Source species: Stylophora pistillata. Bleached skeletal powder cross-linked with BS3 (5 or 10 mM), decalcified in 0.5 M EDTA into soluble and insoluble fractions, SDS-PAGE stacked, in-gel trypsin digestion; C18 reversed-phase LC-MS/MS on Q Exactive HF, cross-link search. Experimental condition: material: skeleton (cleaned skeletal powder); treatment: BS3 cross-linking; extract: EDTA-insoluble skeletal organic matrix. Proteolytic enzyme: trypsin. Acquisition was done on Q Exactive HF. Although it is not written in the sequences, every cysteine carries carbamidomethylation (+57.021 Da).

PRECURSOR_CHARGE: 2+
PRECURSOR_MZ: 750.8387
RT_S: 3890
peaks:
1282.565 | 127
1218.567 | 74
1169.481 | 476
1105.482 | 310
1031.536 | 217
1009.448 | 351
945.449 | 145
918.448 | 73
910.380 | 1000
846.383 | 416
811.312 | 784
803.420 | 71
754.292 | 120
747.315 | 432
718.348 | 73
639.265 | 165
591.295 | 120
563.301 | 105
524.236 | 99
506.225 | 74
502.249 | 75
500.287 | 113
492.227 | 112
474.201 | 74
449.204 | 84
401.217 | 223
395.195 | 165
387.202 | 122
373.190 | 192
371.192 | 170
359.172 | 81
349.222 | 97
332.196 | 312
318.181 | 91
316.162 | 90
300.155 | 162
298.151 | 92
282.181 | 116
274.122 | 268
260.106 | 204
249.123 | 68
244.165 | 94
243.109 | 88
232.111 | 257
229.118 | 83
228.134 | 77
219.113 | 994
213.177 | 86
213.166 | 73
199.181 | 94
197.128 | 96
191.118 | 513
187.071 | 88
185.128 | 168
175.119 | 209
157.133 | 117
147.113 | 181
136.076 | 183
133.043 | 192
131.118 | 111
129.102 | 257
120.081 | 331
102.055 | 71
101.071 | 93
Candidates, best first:
1. AFICVVGDDQ(deam)M(ox)TK	very strong
Modified residues: deamidation on Q10 and oxidation on M11
Precursor error: -0.5 ppm
Explained intensity: 72%
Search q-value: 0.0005
Protein: Transferrin-like domain-containing protein (M1RYK5)
Protein positions: 456-468
Organism: Stylophora pistillata
Precursor neutral mass: 1499.663 Da
Explained peaks: [(120.081, "immonium F"), (129.102, "y1-H2O"), (133.043, "immonium C(cam)"), (147.113, "y1"), (191.118, "a2"), (219.113, "b2"), (232.111, "internal CV-CO"), (260.106, "internal CV"), (274.122, "internal IC"), (332.196, "b3"), (359.172, "internal CVV"), (371.192, "internal VVGD"), (373.190, "internal ICV"), (395.195, "y3"), (492.227, "b4"), (506.225, "y4-H2O"), (524.236, "y4"), (563.301, "a5"), (591.295, "b5"), (639.265, "y5"), (747.315, "y7-CH4SO"), (754.292, "y6"), (811.312, "y7"), (846.383, "y8-CH4SO"), (910.380, "y8"), (945.449, "y9-CH4SO"), (1009.448, "y9"), (1105.482, "y10-CH4SO"), (1169.481, "y10"), (1218.567, "y11-CH4SO"), (1282.565, "y11")]